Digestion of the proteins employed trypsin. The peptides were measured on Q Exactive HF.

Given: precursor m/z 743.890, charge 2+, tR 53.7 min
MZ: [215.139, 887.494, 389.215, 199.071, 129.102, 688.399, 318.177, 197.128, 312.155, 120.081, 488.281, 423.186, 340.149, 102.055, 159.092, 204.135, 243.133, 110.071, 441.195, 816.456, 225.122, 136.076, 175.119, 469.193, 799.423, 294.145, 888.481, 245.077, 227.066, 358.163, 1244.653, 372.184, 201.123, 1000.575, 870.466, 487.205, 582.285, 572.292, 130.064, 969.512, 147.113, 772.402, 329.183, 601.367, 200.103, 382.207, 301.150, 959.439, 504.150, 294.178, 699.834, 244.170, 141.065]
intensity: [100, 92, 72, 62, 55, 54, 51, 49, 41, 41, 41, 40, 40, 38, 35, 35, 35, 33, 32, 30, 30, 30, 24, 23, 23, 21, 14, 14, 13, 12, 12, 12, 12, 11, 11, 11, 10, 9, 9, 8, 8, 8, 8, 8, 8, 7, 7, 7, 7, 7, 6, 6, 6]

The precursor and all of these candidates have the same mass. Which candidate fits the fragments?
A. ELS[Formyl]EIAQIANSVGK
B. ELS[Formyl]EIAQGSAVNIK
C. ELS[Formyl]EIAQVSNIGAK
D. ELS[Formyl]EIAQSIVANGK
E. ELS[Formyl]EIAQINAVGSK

D

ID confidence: 0.90
Peak labels: 147.113 is y1 | 204.135 is y2 | 318.177 is y3 | 389.215 is y4 | 488.281 is y5 | 601.367 is y6 | 688.399 is y7 | 816.456 is y8 | 887.494 is y9 | 1000.575 is y10 | 1244.653 is y12 | 243.133 is b2 | 358.163 is b3 | 487.205 is b4 | 129.102 is y1-H2O | 301.150 is y3-NH3 | 372.184 is y4-NH3 | 799.423 is y8-NH3 | 870.466 is y9-NH3 | 225.122 is b2-H2O | 340.149 is b3-H2O | 469.193 is b4-H2O | 582.285 is b5-H2O | 102.055 is a1 | 215.139 is a2 | 200.103 is internal AQ | 201.123 is internal SI | 227.066 is internal S[Formyl]E-H2O | 245.077 is internal S[Formyl]E | 329.183 is internal QSI